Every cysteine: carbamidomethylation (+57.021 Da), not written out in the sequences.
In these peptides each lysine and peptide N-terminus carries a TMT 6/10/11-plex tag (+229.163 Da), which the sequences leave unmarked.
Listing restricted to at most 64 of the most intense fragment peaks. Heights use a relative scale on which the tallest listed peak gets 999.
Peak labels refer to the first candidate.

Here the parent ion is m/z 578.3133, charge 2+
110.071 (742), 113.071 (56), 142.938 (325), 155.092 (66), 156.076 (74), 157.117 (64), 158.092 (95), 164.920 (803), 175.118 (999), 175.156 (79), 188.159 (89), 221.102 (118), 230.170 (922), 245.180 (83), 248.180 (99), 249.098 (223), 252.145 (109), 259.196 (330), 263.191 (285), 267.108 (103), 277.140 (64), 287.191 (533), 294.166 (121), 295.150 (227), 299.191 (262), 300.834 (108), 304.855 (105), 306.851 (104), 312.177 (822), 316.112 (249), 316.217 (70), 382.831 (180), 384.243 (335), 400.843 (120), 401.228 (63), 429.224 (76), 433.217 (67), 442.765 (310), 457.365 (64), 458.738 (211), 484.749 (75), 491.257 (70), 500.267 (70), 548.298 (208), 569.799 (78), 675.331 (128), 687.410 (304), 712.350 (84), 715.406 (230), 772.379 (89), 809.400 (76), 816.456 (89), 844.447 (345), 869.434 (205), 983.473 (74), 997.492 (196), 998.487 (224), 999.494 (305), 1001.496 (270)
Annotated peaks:
175.118 → y1 +R
312.177 → y2 +H
675.331 → y5 +PHE
772.379 → y6 +P
869.434 → y7 +P
287.191 → b1 +G
384.243 → b2 +P
715.406 → b5 +PPH
844.447 → b6 +E
491.257 → b7(2+) +H
158.092 → y1-NH3
294.166 → y2-H2O
295.150 → y2-NH3
259.196 → a1
687.410 → a5
816.456 → a6
569.799 → precursor-NH3(2+)
249.098 → int(HE-H2O)
267.108 → int(HE)
429.224 → int(PPPH)
110.071 → immonium H
230.170 → whole tag
Best hit: GPPPHEHR
Reliability: 0.99
Monoisotopic mass: 1154.6148 Da
Error: -2.4 ppm
Bond coverage: 6 of 7
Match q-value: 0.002
Source protein: Serine/threonine-protein phosphatase 1 regulatory subunit 10 (Ppp1r10, Q80W00)
Species: Mus musculus
Measured neutral mass: 1154.612 Da
Stretches of unproven order: P4-H5

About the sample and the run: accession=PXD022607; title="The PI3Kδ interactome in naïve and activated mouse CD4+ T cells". Sample from Mus musculus. Conditions of this sample: material: CD4+ T cell blasts; extract: streptavidin affinity purification; mixed: p110δ-AviTag vs control pull-down, unstimulated vs TCR-stimulated. Cleavage enzyme: trypsin. Spectra were recorded on Q Exactive Plus using HCD fragmentation.